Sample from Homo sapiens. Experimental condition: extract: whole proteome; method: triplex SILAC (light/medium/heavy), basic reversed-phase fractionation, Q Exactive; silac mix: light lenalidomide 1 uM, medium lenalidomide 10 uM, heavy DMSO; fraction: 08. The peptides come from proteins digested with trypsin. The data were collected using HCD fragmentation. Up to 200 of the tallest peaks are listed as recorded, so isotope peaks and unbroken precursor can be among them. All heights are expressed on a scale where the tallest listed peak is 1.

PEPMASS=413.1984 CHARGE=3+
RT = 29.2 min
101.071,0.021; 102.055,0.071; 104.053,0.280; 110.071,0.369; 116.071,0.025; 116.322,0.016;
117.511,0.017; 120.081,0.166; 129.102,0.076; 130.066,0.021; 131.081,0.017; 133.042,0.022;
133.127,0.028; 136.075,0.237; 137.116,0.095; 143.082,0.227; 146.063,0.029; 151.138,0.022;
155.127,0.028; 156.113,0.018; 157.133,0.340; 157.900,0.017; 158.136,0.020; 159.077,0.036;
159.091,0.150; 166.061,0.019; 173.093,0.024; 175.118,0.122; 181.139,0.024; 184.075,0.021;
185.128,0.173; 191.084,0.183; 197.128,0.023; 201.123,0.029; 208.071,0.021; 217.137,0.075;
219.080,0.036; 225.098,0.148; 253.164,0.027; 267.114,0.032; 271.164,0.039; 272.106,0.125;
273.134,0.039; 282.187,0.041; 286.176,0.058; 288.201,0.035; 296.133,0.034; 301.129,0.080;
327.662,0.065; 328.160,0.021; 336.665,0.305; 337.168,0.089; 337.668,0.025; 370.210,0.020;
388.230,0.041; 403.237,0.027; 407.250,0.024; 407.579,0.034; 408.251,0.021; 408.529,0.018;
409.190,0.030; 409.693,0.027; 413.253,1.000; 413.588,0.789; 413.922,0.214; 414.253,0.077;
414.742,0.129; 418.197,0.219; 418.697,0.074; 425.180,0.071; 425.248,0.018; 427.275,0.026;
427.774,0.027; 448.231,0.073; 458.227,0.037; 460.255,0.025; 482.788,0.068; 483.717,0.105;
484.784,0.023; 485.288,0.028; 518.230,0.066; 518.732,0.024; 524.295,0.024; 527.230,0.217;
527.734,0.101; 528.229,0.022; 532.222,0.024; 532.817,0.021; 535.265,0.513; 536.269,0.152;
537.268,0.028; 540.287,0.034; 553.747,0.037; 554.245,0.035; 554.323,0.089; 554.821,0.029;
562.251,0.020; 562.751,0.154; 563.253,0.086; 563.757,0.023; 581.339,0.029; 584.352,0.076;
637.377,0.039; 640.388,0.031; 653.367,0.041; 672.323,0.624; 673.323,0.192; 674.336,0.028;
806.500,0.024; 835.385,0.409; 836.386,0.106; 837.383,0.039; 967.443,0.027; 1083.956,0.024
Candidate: LASMYHSC[Carbamidomethyl]LR
Chance of being right: 99%
Error: -0.8 ppm | Backbone bonds with an ion: 9 of 9 | Order not fixed by the main ion series: none
Ions assigned: 672.32 -> y(5), 535.27 -> y(4), 835.39 -> y(6), 110.07 -> Imm-H, 157.13 -> a(2), 336.67 -> y(5)²⁺, 104.05 -> Imm-M, 136.08 -> Imm-Y, 418.20 -> y(6)²⁺, 527.23 -> y(8)²⁺, 673.32 -> y(5)+i, 191.08 -> internal SM-CO, 185.13 -> b(2), 562.75 -> y(9)²⁺, 536.27 -> y(4)+i, 225.10 -> internal HS, 175.12 -> y(1), 836.39 -> y(6)+i, 483.72 -> y(7)²⁺, 527.73 -> y(8)²⁺+i, 337.17 -> y(5)²⁺+i, 563.25 -> y(9)²⁺+i, 301.13 -> internal YH, 418.70 -> y(6)²⁺+i, 448.23 -> y(3), 327.66 -> y(5)-H2O²⁺, 837.38 -> y(6)+2i, 273.13 -> internal YH-CO, 553.75 -> y(9)-H2O²⁺, 159.08 -> internal AS, 219.08 -> internal SM, 288.20 -> y(2), 554.25 -> y(9)-H2O²⁺+i, 409.19 -> y(6)-H2O²⁺, 537.27 -> y(4)+2i, 409.69 -> y(6)-H2O²⁺+i, 337.67 -> y(5)²⁺+2i, 563.76 -> y(9)²⁺+2i, 133.04 -> Imm-C(cam), 328.16 -> y(5)-H2O²⁺+i, 158.14 -> a(2)+i, 131.08 -> internal AS-CO